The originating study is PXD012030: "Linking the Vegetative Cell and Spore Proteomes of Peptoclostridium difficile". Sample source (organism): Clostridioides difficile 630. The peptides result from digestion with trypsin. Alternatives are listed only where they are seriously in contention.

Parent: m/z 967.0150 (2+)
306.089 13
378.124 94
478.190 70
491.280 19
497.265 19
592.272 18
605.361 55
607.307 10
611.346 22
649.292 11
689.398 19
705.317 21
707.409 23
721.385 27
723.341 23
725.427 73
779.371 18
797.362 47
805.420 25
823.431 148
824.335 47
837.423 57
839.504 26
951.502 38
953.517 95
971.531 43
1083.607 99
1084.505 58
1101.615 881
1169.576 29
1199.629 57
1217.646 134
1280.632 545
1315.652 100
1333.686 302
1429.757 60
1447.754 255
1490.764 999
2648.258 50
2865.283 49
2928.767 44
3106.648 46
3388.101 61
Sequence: VTEIPIPVSFAAAFEGER (fairly confident, 90%)
PTMs: none; Molecular formula: C89H137N21O27; Calculated monoisotopic mass: 1931.9993 Da; Mass error: +8.4 ppm; Matched intensity: 36%; Cleavages seen: 5 of 17; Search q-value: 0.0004; From protein: CO-methylating acetyl-CoA synthase (CD630_07280, Q189S5); Position in protein: 292-309; Species: Clostridioides difficile; Stretches of unproven order: V1-I4, P5-I6, P7-V8, S9-F10, A12-R18
Peaks accounted for:
306.089 13 none
378.124 94 none
478.190 70 none
491.280 19 none
497.265 19 none
592.272 18 none
605.361 55 none
607.307 10 none
611.346 22 none
649.292 11 none
689.398 19 none
705.317 21 none
707.409 23 none
721.385 27 none
723.341 23 none
725.427 73 none
779.371 18 y_7
797.362 47 none
805.420 25 none
823.431 148 none
824.335 47 none
837.423 57 none
839.504 26 none
951.502 38 none
953.517 95 none
971.531 43 none
1083.607 99 b_10
1084.505 58 y_10
1101.615 881 none
1169.576 29 none
1199.629 57 none
1217.646 134 none
1280.632 545 y_12
1315.652 100 none
1333.686 302 none
1429.757 60 none
1447.754 255 none
1490.764 999 y_14
2648.258 50 none
2865.283 49 none
2928.767 44 none
3106.648 46 none
3388.101 61 none